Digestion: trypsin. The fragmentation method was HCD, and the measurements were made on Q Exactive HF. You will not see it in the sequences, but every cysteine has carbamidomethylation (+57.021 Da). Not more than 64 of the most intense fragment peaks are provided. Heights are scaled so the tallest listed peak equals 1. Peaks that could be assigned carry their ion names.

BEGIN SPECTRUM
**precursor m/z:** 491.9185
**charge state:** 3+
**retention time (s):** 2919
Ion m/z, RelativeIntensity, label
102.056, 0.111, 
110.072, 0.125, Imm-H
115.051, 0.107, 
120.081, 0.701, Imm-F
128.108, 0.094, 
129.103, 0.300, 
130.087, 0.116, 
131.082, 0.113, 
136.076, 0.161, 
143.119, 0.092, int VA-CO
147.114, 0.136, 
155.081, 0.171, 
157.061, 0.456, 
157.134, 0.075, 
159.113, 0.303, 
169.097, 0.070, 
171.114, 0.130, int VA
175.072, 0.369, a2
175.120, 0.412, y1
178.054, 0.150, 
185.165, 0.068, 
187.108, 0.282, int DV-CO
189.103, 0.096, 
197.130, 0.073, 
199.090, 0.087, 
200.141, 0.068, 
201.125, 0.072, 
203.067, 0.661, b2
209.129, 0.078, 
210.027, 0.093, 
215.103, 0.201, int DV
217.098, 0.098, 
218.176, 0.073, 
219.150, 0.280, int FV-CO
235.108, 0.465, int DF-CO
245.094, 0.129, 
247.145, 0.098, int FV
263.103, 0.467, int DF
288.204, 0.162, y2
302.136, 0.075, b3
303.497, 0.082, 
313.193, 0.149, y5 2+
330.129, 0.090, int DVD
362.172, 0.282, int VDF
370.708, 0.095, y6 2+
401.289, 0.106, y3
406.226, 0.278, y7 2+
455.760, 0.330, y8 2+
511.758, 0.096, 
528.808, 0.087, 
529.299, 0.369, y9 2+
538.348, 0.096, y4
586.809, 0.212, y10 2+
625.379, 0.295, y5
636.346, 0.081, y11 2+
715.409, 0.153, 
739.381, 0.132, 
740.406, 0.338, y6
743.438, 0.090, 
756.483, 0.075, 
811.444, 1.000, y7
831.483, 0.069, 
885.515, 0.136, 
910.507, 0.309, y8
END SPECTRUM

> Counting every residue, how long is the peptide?
The peptide has 13 residues.

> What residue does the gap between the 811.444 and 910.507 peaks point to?
The interval measures 99.063 and matches valine (V), residue mass 99.068.

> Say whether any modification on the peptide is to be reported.
No, nothing to report.

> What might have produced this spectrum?
SDVDFVADSHLIR, firm, 99%

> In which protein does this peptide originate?
GMP synthase [glutamine-hydrolyzing] (guaA, A0ABT6TQW2, Cohnella hashimotonis), residues 106 to 118.

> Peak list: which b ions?
b2 and b3.

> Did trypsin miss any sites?
Missed cleavages: none.